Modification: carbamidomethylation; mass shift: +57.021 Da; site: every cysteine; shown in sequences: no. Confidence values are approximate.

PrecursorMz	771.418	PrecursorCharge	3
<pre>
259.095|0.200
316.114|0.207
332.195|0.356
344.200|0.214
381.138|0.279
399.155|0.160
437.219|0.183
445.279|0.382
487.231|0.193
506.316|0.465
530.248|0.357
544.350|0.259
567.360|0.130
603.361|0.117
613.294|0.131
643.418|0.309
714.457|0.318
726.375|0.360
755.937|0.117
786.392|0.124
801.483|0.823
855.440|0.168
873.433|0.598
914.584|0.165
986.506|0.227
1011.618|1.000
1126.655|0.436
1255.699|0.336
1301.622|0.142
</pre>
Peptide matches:
* EETGLPVFLAEDPLSAVVIGAGK (confidence 99%)
Formula: C105H170N24O34; Monoisotopic mass: 2311.2311 Da; Matched intensity: 83%; Cleavages seen: 14 of 22; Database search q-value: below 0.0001
Peaks accounted for: b2 (259.095), int AED (316.114), y4 (332.195), int PVF (344.200), b4-H2O (399.155), y5 (445.279), y11++ (506.316), b5 (530.248), y6 (544.350), y7 (643.418), y8 (714.457), b7 (726.375), y9 (801.483), b8-H2O (855.440), b8 (873.433), y10 (914.584), y11 (1011.618), y12 (1126.655), y13 (1255.699), b12 (1301.622)

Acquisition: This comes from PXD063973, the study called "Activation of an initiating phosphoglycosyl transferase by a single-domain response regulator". The specimen is from Myxococcus xanthus DK 1622. Conditions of this sample: strain: DK1622 background; material: cells. Digestion of the proteins employed trypsin. The spectra come from Orbitrap Exploris 480, and fragmentation was by HCD.